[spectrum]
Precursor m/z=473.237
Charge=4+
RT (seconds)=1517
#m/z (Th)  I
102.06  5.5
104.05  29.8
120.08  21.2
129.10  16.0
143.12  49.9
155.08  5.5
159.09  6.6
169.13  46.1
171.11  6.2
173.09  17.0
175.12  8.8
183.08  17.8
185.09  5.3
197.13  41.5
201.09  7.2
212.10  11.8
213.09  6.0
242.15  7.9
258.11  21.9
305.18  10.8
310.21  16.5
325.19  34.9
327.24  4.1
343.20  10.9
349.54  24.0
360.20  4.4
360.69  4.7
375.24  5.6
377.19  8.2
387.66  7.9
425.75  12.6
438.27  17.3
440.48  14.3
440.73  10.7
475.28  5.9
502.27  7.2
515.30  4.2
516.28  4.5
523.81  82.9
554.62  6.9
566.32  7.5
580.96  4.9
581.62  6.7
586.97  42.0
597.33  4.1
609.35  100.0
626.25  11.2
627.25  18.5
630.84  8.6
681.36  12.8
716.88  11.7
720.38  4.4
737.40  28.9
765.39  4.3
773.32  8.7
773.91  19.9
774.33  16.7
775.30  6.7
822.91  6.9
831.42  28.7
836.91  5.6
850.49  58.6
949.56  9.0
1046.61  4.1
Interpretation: MPDNATEKIRELDAMR, 99%
Monoisotopic mass: 1888.9135 Da; Share of listed intensity explained: 22%; Cleavages seen: 10 of 15; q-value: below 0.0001; From protein: Catalase (Amuc_2070, B2UPA8); Position in protein: 55-70; Taxon: Akkermansia muciniphila
Labelled peaks: 586.97 y15+++, 104.05 M immonium, 831.42 y14++, 773.91 y13++, 440.48 y15++++, 681.36 y11++, 716.88 y12++, 440.73 y15++++ isotope, 175.12 y1, 630.84 y10++, 377.19 y3, 566.32 y9++, 502.27 y8++, 822.91 y14-NH3++, 554.62 y14+++, 102.06 E immonium, 516.28 y13+++, 765.39 y13-NH3++
Probably mixed in: EAGIPVLQPHSLR, charge 3, m/z 472.94; its peaks: 201.09 b2, 258.11 b3, 375.24 y3, 609.35 y5, 737.40 y6, 850.49 y7, 949.56 y8, 1046.61 y9

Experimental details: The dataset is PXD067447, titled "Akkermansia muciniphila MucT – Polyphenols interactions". organism=Akkermansia muciniphila ATCC BAA-835. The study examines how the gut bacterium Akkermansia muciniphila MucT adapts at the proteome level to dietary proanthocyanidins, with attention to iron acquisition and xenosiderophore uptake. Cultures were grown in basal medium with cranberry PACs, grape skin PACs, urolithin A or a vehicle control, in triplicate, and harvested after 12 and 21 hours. Recorded for this sample: strain: MucT (ATCC BAA-835); material: cells; medium: basal medium; treatment: vehicle control; time: 12 h. The digestion used trypsin. The measurements used Orbitrap Exploris 480 as the mass spectrometer and HCD for fragmentation.